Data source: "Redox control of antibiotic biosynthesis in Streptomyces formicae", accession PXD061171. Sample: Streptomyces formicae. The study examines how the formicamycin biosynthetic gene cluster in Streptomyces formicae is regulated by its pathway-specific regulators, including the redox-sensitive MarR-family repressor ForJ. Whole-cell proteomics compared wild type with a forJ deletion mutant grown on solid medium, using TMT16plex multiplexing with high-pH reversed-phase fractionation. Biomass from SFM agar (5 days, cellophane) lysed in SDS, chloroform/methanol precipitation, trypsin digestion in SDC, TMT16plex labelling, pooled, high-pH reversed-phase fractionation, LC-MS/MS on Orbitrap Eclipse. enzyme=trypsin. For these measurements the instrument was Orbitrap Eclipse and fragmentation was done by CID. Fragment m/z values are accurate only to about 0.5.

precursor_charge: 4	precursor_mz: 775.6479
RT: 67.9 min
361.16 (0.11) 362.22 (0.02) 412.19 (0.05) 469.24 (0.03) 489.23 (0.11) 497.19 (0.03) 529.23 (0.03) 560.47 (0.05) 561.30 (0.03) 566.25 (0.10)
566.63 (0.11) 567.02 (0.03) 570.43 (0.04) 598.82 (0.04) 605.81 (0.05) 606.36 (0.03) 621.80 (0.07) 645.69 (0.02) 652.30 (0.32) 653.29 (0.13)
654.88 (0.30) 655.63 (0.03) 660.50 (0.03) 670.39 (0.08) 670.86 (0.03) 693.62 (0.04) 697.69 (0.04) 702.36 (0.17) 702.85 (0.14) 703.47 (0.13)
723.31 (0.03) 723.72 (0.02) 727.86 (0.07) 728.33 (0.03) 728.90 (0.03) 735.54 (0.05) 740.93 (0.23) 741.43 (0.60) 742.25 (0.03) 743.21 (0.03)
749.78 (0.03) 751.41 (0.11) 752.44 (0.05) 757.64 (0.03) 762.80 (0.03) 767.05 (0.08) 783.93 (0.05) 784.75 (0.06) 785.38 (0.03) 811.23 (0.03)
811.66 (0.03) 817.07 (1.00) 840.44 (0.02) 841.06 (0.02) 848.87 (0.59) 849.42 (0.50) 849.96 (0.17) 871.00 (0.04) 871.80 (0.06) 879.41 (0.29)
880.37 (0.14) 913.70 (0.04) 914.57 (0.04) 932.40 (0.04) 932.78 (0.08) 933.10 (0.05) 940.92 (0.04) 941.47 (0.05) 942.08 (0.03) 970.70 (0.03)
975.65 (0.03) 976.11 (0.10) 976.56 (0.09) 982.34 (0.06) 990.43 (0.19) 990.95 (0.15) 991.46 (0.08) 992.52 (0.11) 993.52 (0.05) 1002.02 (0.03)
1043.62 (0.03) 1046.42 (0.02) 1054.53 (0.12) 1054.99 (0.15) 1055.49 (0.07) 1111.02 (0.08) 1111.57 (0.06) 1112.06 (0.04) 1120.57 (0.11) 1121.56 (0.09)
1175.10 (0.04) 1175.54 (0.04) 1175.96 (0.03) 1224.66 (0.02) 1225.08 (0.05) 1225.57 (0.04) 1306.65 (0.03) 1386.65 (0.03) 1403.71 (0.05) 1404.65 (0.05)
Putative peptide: (tmtpro)-RSEIFTTAEDNQPSVQIQVYQGER
Assignment confidence: confident, 99%
Modifications: a TMTpro tag on the N-terminus; Formula: C127[13C]7H212N36[15N]2O46; Cleavages seen: 11 of 23; Species: Streptomyces formicae; Measured neutral mass: 3098.562 Da; Residues whose order the peaks leave open: R1-E9, D10-Q12, G22-R24
Annotated peaks:
ion	m/z
y3	361.16
y4	489.23
y5	652.30
y6	751.41
y7	879.41
y8	992.52
y9	1120.57
y11	1306.65
y12	1403.71
y12 2+	702.36
b9 2+	670.39
b12 2+	848.87
b14 2+	940.92
b15 2+	990.43
b16 2+	1054.99
b17 2+	1111.02
b18 2+	1175.10
b19 2+	1224.66
y3 isotope	362.22
y5 isotope	653.29
y6 isotope	752.44
y7 isotope	880.37
y8 isotope	993.52
y9 isotope	1121.56
y12 isotope	1404.65